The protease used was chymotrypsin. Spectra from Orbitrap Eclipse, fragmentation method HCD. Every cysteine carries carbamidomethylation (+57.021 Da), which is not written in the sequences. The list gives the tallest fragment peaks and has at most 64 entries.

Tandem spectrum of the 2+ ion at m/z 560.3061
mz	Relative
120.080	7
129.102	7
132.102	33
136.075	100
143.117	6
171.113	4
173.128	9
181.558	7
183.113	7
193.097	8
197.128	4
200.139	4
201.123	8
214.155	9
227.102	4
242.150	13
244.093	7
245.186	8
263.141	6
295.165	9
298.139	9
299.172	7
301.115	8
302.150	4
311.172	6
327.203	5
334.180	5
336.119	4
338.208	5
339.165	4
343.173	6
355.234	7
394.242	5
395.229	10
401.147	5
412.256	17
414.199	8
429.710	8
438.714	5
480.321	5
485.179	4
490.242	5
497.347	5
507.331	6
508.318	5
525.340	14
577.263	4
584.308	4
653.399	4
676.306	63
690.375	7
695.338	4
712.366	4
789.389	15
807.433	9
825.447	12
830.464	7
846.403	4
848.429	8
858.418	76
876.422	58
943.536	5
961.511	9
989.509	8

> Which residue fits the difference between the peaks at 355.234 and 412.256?
Difference 57.022, in line with glycine (G) (residue mass 57.021).

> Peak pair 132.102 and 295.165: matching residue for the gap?
A residue mass of 163.063, that of tyrosine (Y), matches the observed gap of 163.063.

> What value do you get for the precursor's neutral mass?
By the relation M = (m/z − 1.00728) × 2, M is 1118.598 Da.

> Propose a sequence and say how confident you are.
{"QLIGIQDGYL": "99%"}

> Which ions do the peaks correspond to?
{"Y immonium": 136.075, "y1": 132.102, "b4": 412.256, "b5": 525.340, "b2": 242.150, "b8": 825.447, "b4-NH3": 395.229, "b8-H2O": 807.433, "a2": 214.155, "y2": 295.165, "internal-QDG": 301.115, "internal-GIQD": 414.199, "b3": 355.234, "internal-GIQ": 299.172, "b5-H2O": 507.331, "a5": 497.347, "b3-NH3": 338.208, "b5-NH3": 508.318, "b4-H2O": 394.242, "y5-H2O": 577.263, "internal-DGY": 336.119, "b6": 653.399}

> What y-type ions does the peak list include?
y1 and y2.

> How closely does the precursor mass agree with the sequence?
The calculated m/z equals 560.3059; accordingly, the error equals +0.4 ppm.

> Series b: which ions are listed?
b2, b3, b4, b5, b6 and b8.